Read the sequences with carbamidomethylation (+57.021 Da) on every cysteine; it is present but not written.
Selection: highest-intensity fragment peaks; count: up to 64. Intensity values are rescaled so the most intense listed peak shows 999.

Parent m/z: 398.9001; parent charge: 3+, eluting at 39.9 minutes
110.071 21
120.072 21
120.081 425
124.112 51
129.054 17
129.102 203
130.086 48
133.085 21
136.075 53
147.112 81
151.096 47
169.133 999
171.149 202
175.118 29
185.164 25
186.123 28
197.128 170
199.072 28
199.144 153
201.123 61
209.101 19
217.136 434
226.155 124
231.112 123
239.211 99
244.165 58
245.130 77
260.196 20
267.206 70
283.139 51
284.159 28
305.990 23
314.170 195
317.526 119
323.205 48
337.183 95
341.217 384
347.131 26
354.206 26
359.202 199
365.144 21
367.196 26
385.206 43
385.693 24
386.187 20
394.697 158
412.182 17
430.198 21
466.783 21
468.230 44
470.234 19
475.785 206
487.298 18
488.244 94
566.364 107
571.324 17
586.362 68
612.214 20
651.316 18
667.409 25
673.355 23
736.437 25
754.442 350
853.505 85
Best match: LMPVSTPKPPK
Est. probability: 99%
Not ruled out: nothing close
Mods: none | Chemical formula: C55H95N13O14S | Monoisotopic mass: 1193.6842 Da | Protein: Glucocorticoid modulatory element-binding protein 1 (GMEB1, Q9Y692) | Location: 368-378 | Protein's organism: Homo sapiens | Order taken from the database: L1-M2, P7-K8
Explained peaks:
110.071 21 n/a
120.072 21 n/a
120.081 425 n/a
124.112 51 n/a
129.054 17 n/a
129.102 203 y1-H2O+
130.086 48 y1-NH3+
133.085 21 n/a
136.075 53 n/a
147.112 81 y1+
151.096 47 n/a
169.133 999 n/a
171.149 202 n/a
175.118 29 n/a
185.164 25 n/a
186.123 28 n/a
197.128 170 n/a
199.072 28 n/a
199.144 153 n/a
201.123 61 n/a
209.101 19 n/a
217.136 434 a2+
226.155 124 y2-H2O+
231.112 123 n/a
239.211 99 n/a
244.165 58 y2+
245.130 77 b2+
260.196 20 n/a
267.206 70 n/a
283.139 51 n/a
284.159 28 internal PVS
305.990 23 n/a
314.170 195 n/a
317.526 119 y9+++
323.205 48 y3-H2O+
337.183 95 n/a
341.217 384 y3+
347.131 26 n/a
354.206 26 n/a
359.202 199 n/a
365.144 21 n/a
367.196 26 n/a
385.206 43 internal PVST
385.693 24 n/a
386.187 20 n/a
394.697 158 n/a
412.182 17 n/a
430.198 21 n/a
466.783 21 y9-H2O++
468.230 44 n/a
470.234 19 n/a
475.785 206 y9++
487.298 18 n/a
488.244 94 n/a
566.364 107 y5+
571.324 17 n/a
586.362 68 n/a
612.214 20 n/a
651.316 18 n/a
667.409 25 y6+
673.355 23 n/a
736.437 25 y7-H2O+
754.442 350 y7+
853.505 85 y8+

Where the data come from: Sample species: Homo sapiens. Fragmentation type: HCD.